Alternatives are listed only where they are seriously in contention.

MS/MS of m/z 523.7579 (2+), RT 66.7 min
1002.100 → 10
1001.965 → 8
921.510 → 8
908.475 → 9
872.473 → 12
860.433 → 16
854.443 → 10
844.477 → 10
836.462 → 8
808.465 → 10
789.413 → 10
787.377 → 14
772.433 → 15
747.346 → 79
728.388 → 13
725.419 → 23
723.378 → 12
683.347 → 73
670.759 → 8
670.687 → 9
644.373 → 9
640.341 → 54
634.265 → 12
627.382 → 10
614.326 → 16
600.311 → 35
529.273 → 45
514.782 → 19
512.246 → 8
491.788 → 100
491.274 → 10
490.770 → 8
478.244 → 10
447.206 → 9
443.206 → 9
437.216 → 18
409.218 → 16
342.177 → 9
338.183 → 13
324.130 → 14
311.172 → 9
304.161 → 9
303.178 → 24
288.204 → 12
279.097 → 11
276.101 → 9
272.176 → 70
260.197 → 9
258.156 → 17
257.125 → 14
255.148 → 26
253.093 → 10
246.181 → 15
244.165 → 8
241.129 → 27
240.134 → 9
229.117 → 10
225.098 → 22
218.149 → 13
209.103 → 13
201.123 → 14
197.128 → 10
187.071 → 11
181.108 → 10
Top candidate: WIM[Oxidation]APEQR [99%]
Modified residues: oxidation on M3; Molecular formula: C46H71N13O13S; Calculated monoisotopic mass: 1045.5015 Da; Intensity explained: 31%; Cleavages seen: 5 of 7; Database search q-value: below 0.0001; Neutral mass: 1045.501 Da
Explained peaks:
272.176: a2
303.178: y2
447.206: b3
512.246: y4-NH3
529.273: y4
600.311: y5
683.347: y6-CH4SO
747.346: y6
860.433: y7

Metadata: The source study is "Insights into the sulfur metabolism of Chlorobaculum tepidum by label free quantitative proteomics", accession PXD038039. The sample material stems from Chlorobaculum tepidum TLS. Proteins were subjected to digestion with trypsin. Fragmentation was done with HCD.